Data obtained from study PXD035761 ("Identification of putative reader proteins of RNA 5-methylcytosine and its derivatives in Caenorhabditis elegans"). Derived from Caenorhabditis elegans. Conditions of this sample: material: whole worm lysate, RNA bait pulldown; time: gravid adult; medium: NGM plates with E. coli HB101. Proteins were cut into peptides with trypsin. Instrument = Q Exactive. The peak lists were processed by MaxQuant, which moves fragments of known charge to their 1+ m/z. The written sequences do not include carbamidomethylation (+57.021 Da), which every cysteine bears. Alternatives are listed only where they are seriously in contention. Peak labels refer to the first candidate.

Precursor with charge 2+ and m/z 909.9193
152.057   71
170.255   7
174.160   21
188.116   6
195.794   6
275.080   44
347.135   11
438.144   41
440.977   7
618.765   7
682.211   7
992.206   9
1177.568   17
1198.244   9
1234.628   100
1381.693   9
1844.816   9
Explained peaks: 1234.628 y11, 1381.693 y12, 275.080 b2, 438.144 b3
Peptide: NCYFPMFVSNAALER (0.60)
Precursor neutral mass: 1817.824 Da